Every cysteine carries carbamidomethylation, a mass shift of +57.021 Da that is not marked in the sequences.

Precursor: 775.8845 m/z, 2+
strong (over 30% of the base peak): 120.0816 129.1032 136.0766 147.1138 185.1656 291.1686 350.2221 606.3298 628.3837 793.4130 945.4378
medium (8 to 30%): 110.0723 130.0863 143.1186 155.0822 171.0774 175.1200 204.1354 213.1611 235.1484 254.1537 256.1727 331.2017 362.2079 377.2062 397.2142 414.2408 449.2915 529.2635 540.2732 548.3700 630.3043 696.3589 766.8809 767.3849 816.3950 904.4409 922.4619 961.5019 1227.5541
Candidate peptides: unknown
Measured neutral mass: 1549.754 Da

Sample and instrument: Taxonomy: Homo sapiens. Experimental condition: material: kidney biopsy, formalin-fixed paraffin-embedded; clinical group: focal segmental glomerulosclerosis (children). Proteolysis was carried out with trypsin. Instrument: Q Exactive HF; fragmentation: HCD.